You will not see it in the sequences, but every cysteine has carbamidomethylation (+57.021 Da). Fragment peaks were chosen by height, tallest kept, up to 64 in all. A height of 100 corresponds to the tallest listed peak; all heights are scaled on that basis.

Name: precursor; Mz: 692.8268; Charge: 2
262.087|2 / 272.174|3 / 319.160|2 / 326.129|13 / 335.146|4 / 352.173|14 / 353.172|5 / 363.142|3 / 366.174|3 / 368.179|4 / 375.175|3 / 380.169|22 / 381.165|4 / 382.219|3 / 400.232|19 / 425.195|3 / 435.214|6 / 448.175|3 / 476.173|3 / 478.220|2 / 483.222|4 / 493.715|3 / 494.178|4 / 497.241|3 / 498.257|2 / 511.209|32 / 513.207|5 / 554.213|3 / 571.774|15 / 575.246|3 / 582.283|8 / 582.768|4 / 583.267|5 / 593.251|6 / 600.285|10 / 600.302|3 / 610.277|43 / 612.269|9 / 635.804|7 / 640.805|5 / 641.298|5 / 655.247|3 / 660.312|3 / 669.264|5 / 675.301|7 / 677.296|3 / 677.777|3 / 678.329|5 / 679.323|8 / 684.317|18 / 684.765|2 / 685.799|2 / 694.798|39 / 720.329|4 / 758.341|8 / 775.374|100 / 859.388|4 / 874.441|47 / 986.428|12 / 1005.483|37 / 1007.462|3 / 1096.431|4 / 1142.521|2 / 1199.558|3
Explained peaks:
| m/z | ion |
|---|---|
| 775.374 | y6 |
| 874.441 | y7 |
| 610.277 | b6 |
| 1005.483 | y8 |
| 511.209 | b5 |
| 380.169 | b4 |
| 400.232 | y3 |
| 684.317 | precursor-NH3++ |
| 571.774 | y9++ |
| 352.173 | a4 |
| 326.129 | GHM internal |
| 600.285 | y10++ |
| 758.341 | y6-NH3 |
| 582.283 | a6 |
| 635.804 | y11++ |
| 593.251 | b6-NH3 |
| 678.329 | y5 |
| 494.178 | b5-NH3 |
| 425.195 | GHMV internal |
| 272.174 | y2 |
| 363.142 | b4-NH3 |
| 1199.558 | y10 |
| 497.241 | y4-H2O |
| 660.312 | y5-H2O |
| 382.219 | y3-H2O |
Best hit: NAGHMVPYDQPR
Probability: 99%
Runners-up: nothing close
PTMs: none
Calculated monoisotopic mass: 1383.6354 Da
Mass error: +2.7 ppm
Backbone bonds with an ion: 9 of 11
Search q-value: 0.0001

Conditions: organism=Adineta vaga. The sample: material: whole animal soluble protein extract. Proteins were cut into peptides with trypsin. Acquisition was done on timsTOF Pro.